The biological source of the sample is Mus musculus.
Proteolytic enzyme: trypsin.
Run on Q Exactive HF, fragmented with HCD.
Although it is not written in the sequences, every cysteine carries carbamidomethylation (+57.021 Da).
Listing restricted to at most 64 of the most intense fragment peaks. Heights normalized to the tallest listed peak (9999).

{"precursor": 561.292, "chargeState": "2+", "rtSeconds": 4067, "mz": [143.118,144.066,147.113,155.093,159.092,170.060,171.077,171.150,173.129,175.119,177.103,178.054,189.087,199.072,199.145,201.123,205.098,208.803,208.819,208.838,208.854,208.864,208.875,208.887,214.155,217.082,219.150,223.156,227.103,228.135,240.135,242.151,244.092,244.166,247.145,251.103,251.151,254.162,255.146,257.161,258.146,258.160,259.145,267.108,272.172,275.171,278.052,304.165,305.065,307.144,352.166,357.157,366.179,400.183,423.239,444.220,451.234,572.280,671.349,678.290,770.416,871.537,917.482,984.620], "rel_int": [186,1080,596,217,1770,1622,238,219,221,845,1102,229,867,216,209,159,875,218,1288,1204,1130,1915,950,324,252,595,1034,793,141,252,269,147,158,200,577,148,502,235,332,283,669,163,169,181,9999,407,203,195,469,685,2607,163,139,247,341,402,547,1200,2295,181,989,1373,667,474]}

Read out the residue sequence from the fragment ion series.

In neutral form, the 2+ precursor at m/z 561.292 has a mass of 1120.569 Da.

Reading from the C-terminal end, the y series starts at water plus a proton (19.018):
y1 175.119: +156.101 = R
y2 272.172: +97.053 = P
y4 444.220: +172.048 = a mass that would fit D + G
y5 572.280: +128.060 = Q
y6 671.349: +99.069 = V
y7 770.416: +99.067 = V
y8 917.482: +147.066 = F
Gap between the last y ion and the whole peptide (MH+): 204.09 = a mass that would fit F + G

b ions read from the N-terminal end; the starting point is a proton (1.007):
b2 205.098: +204.091 = a mass that would fit F + G
b3 352.166: +147.068 = F
b4 451.234: +99.068 = V

The steps fix [gap 204.091]FVVQ[gap 172.048]PR, where a mass stands for residues that they leave open.

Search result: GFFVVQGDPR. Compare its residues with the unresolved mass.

- GF: calculated 204.090, observed 204.091
- GD: calculated 172.048, observed 172.048
Calculated mass 1120.567 Da; observed 1120.569 Da.

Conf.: 0.99
Peak annotations:
internal VV-CO	171.15
y(1)	175.12
a(2)	177.10
internal VV	199.15
b(2)	205.10
internal FV-CO	219.15
internal VQ	228.14
internal FV	247.15
y(2)-H2O	254.16
y(2)-NH3	255.15
y(2)	272.17
b(3)	352.17
internal VQGD	400.18
a(4)	423.24
y(4)	444.22
b(4)	451.23
y(5)	572.28
y(6)	671.35
y(7)	770.42
y(8)	917.48